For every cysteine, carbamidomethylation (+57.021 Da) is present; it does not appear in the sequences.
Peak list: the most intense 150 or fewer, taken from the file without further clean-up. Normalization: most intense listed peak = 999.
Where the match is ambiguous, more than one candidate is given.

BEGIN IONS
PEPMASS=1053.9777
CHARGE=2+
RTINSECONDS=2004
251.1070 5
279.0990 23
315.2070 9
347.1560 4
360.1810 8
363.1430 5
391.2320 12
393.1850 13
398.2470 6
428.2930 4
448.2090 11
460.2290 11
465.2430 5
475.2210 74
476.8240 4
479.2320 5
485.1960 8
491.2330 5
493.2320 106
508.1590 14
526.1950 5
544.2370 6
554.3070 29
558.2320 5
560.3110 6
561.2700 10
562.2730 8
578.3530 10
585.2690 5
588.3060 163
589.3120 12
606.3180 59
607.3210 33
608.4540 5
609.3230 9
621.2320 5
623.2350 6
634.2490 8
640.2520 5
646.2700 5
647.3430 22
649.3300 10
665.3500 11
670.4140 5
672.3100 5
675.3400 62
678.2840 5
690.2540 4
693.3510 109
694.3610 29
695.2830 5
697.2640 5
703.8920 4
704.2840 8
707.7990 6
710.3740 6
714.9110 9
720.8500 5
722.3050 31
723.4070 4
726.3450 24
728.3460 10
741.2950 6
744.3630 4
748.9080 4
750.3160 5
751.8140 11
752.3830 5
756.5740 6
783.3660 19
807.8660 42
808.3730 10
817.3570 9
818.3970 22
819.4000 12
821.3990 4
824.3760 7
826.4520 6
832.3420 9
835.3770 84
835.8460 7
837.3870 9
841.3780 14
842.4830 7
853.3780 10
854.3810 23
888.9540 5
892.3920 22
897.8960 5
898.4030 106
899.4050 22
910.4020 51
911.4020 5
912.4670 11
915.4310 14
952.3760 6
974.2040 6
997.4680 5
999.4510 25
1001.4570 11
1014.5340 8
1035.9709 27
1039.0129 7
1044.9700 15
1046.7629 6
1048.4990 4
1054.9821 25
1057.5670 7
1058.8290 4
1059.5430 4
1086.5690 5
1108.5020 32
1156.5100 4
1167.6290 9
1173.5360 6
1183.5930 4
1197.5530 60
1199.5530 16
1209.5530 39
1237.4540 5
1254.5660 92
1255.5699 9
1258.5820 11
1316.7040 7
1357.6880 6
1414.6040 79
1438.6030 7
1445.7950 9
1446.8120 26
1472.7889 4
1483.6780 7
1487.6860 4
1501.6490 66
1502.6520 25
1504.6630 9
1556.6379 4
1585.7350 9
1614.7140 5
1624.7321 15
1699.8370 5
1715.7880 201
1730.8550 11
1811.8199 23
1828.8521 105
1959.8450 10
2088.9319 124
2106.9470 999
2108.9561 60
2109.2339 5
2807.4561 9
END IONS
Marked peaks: [(2106.9470, "parent"), (1715.7880, "y(16)"), (588.3060, "b(5)-H2O"), (693.3510, "b(6)"), (493.2320, "b(4)"), (898.4030, "y(8)"), (1828.8521, "y(17)"), (1254.5660, "y(12)"), (835.3770, "b(7)-H2O"), (1414.6040, "y(13)"), (475.2210, "b(4)-H2O"), (1501.6490, "y(14)"), (675.3400, "b(6)-H2O"), (1197.5530, "y(11)"), (606.3180, "b(5)"), (910.4020, "b(8)"), (807.8660, "y(15)²⁺"), (1209.5530, "b(11)"), (607.3210, "b(5) isotope"), (1108.5020, "b(10)"), (554.3070, "y(4)"), (1502.6520, "y(14) isotope"), (999.4510, "y(9)"), (726.3450, "y(6)"), (279.0990, "b(2)"), (1811.8199, "y(17)-NH3"), (899.4050, "y(8) isotope"), (892.3920, "b(8)-H2O"), (1044.9700, "parent-H2O²⁺"), (841.3780, "y(7)"), (589.3120, "b(5)-H2O isotope"), (665.3500, "a(6)"), (808.3730, "y(15)²⁺ isotope"), (853.3780, "b(7)"), (1255.5699, "y(12) isotope"), (707.7990, "y(13)²⁺"), (1614.7140, "y(15)"), (911.4020, "b(8) isotope"), (251.1070, "a(2)")]
Suggested sequence: DYLTLSCGPTTGDGDYLMK
Conf.: very high
Elemental formula: C90H139N21O33S2
Calculated mass: 2105.9286 Da
Mass error: +5.8 ppm
Explained intensity: 72%
Neutral mass: 2105.941 Da
Order taken from the database: D1-Y2, P9-T10, G14-D15, Y16-K19

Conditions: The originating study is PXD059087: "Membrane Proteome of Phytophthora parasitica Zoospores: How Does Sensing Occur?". Origin (species): Phytophthora nicotianae. The study asks which membrane proteins of Phytophthora parasitica zoospores could mediate environmental sensing, and whether they are polarized between flagella and cell body. Flagella and cell bodies were separated by vortexing, enriched for membrane proteins, gel-fractionated into bands and analysed by label-free LC-MS/MS in four biological replicates per fraction. Sample conditions: material: zoospore flagella membrane fraction; time: zoospore stage; medium: V8 liquid medium, then 2% water agar for 7 days, zoospores released in water; extract: membrane-enriched (Mem-PER), SDS-PAGE gel band in-gel tryptic digest. Cleavage enzyme: trypsin. Which instrument? timsTOF Pro.